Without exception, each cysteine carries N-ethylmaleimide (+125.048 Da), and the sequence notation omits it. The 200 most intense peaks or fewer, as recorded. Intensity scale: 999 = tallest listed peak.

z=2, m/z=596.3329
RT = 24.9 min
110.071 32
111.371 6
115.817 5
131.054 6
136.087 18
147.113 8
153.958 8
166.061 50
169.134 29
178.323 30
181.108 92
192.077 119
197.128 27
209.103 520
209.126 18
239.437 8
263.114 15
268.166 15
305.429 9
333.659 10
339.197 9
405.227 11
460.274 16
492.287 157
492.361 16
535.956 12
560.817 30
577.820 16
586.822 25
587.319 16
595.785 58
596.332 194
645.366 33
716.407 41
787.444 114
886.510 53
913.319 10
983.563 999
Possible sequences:
#1 AHPVAAAQSALR (99%)
Modified residues: none
Matched intensity: 83%
Precursor neutral mass: 1190.651 Da
Interpreted peaks:
immonium H: 110.071
PV-CO internal: 169.134
a2: 181.108
PV internal: 197.128
b2: 209.103
PVA internal: 268.166
b4: 405.227
y10 2+: 492.287
y11 2+: 560.817
prec 2+: 596.332
y6: 645.366
y7: 716.407
y8: 787.444
y9: 886.510
y10: 983.563

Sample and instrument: The study's record names Yarrowia lipolytica and Rhodotorula toruloides. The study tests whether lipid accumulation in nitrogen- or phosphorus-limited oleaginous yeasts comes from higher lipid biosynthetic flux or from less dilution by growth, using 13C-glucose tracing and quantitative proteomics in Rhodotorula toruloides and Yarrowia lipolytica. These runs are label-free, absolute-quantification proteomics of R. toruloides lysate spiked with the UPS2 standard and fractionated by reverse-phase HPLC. Peptides were generated by digestion with trypsin. The spectra were recorded with HCD fragmentation.